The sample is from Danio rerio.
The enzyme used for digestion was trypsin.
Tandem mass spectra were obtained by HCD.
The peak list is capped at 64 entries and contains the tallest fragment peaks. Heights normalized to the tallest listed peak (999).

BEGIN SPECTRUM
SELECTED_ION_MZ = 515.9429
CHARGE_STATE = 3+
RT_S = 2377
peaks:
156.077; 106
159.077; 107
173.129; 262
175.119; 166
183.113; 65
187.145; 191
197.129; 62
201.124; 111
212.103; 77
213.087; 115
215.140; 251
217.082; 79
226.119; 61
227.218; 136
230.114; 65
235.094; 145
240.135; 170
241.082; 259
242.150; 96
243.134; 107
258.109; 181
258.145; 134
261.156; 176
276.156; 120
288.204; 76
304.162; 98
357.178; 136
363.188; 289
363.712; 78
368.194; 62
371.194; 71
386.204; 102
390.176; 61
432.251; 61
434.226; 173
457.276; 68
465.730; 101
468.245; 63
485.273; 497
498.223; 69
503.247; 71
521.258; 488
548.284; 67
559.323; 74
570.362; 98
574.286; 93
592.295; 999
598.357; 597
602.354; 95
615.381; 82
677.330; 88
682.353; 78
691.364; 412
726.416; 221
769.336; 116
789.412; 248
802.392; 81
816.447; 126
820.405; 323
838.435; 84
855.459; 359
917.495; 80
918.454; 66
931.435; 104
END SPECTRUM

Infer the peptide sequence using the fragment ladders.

The precursor ion at m/z 515.9429 carries charge 3+, so its neutral mass is 1544.807 Da.

y ladder (C-terminus first), start = water + proton (19.018):
y2 276.156: +257.138 = a gap that could be E + K, or R + T
y3 363.188: +87.032 = S
y4 434.226: +71.038 = A
y5 521.258: +87.032 = S
y6 592.295: +71.037 = A
y7 691.364: +99.069 = V
y8 820.405: +129.041 = E
Last y -> MH+ (whole peptide): 725.41 = a gap, not read here

The b ladder begins at 1.007 (a proton) and is read from the N-terminus:
b(n) 386.204: +385.197 = a gap, not read here
b(n) 485.273: +99.069 = V
b(n) 598.357: +113.084 = L/I
b(n) 726.416: +128.059 = Q
b(n) 855.459: +129.043 = E

Result: [385.197]VLQEVASAS[257.138], incomplete where a mass is shown. Mass does not tell L from I, so L stands for either.

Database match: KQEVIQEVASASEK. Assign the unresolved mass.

Gap 385.197 -> KQE (385.196)
Gap 257.138 -> EK (257.138)
Calculated mass 1544.805 Da; observed 1544.807 Da.

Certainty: high, 99%
Marked peaks: [(592.30, "y6"), (598.36, "b5"), (485.27, "b4"), (521.26, "y5"), (691.36, "y7"), (855.46, "b7"), (820.41, "y8"), (363.19, "y3"), (726.42, "b6"), (258.11, "int. QE"), (434.23, "y4"), (240.14, "b2-NH3"), (357.18, "int. QEV"), (258.15, "y2-H2O"), (276.16, "y2"), (159.08, "int. AS"), (931.44, "y9-NH3"), (386.20, "b3"), (465.73, "y9-H2O^2"), (570.36, "a5"), (242.15, "int. IQ"), (574.29, "y6-H2O"), (838.44, "b7-NH3"), (802.39, "y8-H2O"), (217.08, "int. SE"), (363.71, "b6^2"), (212.10, "int. ASA-H2O"), (371.19, "int. IQE"), (503.25, "y5-H2O"), (457.28, "a4"), (548.28, "b10-NH3^2"), (230.11, "int. ASA"), (468.25, "b4-NH3"), (368.19, "b3-H2O")]